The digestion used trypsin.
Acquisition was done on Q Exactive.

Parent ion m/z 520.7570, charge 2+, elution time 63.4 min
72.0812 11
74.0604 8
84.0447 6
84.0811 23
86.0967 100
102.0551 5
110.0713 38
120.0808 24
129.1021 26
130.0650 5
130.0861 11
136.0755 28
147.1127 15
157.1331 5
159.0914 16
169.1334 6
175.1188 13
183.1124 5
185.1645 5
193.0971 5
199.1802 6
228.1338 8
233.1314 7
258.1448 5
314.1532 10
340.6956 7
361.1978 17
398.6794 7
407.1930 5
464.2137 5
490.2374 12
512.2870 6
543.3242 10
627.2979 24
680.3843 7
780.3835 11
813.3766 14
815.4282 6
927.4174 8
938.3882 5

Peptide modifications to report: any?
No modifications to list.

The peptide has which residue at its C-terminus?
R, that is, arginine.

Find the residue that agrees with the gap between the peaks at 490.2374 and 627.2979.
Observed 137.0605, residue mass 137.0589, matched to histidine (H).

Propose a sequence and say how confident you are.
INWHEWR (confidence 99%)

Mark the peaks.
86.10 is Imm-L/I, 110.07 is Imm-H, 627.30 is y4, 361.20 is y2, 159.09 is Imm-W, 813.38 is y5, 175.12 is y1, 490.24 is y3, 314.15 is y4 2+, 228.13 is b2, 927.42 is y6, 398.68 is y5-NH3 2+, 84.04 is Imm-E-H2O, 464.21 is y6 2+, 407.19 is y5 2+, 102.06 is Imm-E

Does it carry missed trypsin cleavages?
No missed cleavages.